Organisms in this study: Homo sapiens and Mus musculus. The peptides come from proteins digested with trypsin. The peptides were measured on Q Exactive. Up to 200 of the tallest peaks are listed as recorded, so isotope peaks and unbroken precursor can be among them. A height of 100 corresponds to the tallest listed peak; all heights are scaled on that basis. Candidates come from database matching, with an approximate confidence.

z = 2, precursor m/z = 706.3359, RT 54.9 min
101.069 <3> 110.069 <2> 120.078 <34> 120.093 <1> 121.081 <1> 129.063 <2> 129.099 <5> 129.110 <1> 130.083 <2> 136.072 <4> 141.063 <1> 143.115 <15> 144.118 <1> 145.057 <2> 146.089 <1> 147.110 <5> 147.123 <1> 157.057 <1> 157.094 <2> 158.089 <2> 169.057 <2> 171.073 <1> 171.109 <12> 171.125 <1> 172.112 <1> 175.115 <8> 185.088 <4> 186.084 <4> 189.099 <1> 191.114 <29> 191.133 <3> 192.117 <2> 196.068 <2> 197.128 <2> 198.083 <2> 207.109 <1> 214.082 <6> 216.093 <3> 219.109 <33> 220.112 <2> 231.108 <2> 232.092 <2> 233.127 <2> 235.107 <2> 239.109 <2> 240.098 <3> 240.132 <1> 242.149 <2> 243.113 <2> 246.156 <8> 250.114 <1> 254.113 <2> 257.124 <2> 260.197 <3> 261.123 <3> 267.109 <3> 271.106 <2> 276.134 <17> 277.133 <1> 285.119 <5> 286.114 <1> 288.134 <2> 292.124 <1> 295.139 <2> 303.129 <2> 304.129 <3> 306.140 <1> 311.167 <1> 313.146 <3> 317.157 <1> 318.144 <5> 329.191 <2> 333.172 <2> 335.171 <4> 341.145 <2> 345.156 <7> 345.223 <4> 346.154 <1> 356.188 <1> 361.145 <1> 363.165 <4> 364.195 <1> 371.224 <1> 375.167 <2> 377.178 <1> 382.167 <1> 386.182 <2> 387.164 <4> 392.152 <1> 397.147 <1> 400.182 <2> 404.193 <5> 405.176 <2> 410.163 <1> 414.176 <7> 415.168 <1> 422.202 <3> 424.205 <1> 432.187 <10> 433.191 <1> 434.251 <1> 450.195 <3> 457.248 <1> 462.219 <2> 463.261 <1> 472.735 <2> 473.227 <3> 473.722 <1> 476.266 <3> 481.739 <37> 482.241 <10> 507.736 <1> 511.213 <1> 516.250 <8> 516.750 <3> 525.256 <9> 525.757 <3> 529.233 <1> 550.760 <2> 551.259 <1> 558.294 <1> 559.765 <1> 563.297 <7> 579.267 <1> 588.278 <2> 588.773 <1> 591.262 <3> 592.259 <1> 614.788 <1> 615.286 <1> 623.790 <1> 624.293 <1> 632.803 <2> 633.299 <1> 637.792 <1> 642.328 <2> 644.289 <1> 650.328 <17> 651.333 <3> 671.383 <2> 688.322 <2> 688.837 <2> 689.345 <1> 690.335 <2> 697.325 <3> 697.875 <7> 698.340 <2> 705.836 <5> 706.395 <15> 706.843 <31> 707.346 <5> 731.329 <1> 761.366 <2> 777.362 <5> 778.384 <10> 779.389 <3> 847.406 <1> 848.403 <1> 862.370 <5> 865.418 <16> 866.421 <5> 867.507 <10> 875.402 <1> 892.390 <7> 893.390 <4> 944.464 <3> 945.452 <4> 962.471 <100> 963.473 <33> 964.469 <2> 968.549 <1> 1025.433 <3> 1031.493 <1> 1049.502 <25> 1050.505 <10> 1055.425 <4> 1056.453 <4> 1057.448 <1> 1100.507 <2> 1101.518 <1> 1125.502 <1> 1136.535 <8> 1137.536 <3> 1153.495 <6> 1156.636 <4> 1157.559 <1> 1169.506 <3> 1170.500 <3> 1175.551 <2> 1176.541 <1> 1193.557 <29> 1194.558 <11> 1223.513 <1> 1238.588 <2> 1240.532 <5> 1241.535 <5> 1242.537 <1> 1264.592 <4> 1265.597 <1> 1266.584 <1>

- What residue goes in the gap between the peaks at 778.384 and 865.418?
  Observed difference: 87.034. Matching residue: serine (S). Residue mass: 87.032.

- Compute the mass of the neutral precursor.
  That works out to 1410.657 Da: (m/z − 1.00728) × 2.

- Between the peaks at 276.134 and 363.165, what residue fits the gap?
  The residue matching the gap of 87.031 is serine (S), residue mass 87.032.

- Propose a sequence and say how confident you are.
  FAGSSPSQSSMVAR
Assignment confidence: almost certain

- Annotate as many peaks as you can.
  214.082 = internal GSS-H2O | 232.092 = internal GSS | 246.156 = y2 | 276.134 = b3 | 285.119 = internal SQS-H2O | 303.129 = internal SQS | 335.171 = a4 | 345.156 = b4-H2O | 345.223 = y3 | 363.165 = b4 | 400.182 = internal SPSQ | 422.202 = a5 | 424.205 = y8-H2O(2+) | 432.187 = b5-H2O | 433.191 = b5-H2O isotope | 450.195 = b5 | 472.735 = y9-H2O(2+) | 473.227 = y9-NH3(2+) | 476.266 = y4 | 481.739 = y9(2+) | 482.241 = y9(2+) isotope | 516.250 = y10-H2O(2+) | 516.750 = y10-H2O(2+) isotope | 525.256 = y10(2+) | 525.757 = y10(2+) isotope | 559.765 = y11-H2O(2+) | 563.297 = y5 | 588.278 = y12-H2O(2+) | 623.790 = y13-H2O(2+) | 624.293 = y13-H2O(2+) isotope | 632.803 = y13(2+) | 650.328 = y6 | 651.333 = y6 isotope | 697.325 = prec-H2O(2+) | 761.366 = y7-NH3 | 778.384 = y7 | 779.389 = y7 isotope | 847.406 = y8-H2O | 848.403 = y8-H2O isotope | 865.418 = y8 | 866.421 = y8 isotope | 944.464 = y9-H2O | 945.452 = y9-NH3 | 962.471 = y9 | 963.473 = y9 isotope | 964.469 = y9 2nd isotope | 1031.493 = y10-H2O | 1049.502 = y10 | 1050.505 = y10 isotope | 1136.535 = y11 | 1137.536 = y11 isotope | 1175.551 = y12-H2O | 1193.557 = y12 | 1194.558 = y12 isotope | 1264.592 = y13 | 1265.597 = y13 isotope
Probably mixed in: SRAEAESMYQIK (2+), giving 260.197 = y2 | 731.329 = b7 | 862.370 = b8 | 1025.433 = b9 | 1153.495 = b10 | 1266.584 = b11